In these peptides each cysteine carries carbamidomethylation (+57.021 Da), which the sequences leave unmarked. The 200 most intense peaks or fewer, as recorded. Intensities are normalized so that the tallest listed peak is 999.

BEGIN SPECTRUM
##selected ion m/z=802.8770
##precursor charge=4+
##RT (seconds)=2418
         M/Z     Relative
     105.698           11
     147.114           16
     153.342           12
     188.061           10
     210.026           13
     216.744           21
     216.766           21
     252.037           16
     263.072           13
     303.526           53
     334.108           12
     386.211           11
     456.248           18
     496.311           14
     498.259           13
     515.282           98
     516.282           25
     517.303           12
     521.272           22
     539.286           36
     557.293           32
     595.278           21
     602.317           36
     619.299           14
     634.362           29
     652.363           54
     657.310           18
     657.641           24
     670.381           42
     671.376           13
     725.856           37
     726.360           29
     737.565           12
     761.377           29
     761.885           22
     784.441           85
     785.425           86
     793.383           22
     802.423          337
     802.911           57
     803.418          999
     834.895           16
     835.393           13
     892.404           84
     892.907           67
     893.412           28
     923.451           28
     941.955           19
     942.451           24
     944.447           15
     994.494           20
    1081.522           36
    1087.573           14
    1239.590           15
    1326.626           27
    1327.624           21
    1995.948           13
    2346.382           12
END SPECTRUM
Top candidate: TSARPGQSEHQTGLAM(ox)DVSSASANYELEQK
Assignment confidence: very likely
PTMs: oxidation on M16
Elemental formula: C131H210N40O52S
Mass error: +1.6 ppm
Protein match: M15 family metallopeptidase (KB449_05240, A0ABT6TC54)
Precursor neutral mass: 3207.479 Da
Assigned peaks: y1 at 147.114; int(AM(ox)D) at 334.108; y3-H2O at 386.211; y4 at 517.303; b17^3+ at 595.278; b19^3+ at 657.310; b19^3+ M+1 at 657.641; b14^2+ at 725.856; b14^2+ M+1 at 726.360; b15^2+ at 761.377; b15^2+ M+1 at 761.885; b16^2+ at 834.895; b16^2+ M+1 at 835.393; b17^2+ at 892.404; b17^2+ M+1 at 892.907; b17^2+ M+2 at 893.412; y7 at 923.451; b18^2+ at 941.955; b18^2+ M+1 at 942.451; y8 at 994.494; y9 at 1081.522; y11 at 1239.590; y12 at 1326.626; y12 M+1 at 1327.624

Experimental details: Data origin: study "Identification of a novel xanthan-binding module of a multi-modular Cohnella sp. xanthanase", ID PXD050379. The sample was obtained from Cohnella sp. A xanthan-degrading Cohnella sp. isolate from spoiled food thickener was grown on LB, glucose mineral medium or xanthan mineral medium. Culture supernatant secretomes (three biological replicates per medium) were compared by label-free proteomics to find xanthan-induced enzymes, leading to the xanthanase CspXan9 and its novel CBM66 xanthan-binding module. Peptides were produced with trypsin as the protease. The fragmentation method was HCD, and the measurements were made on Q Exactive HF.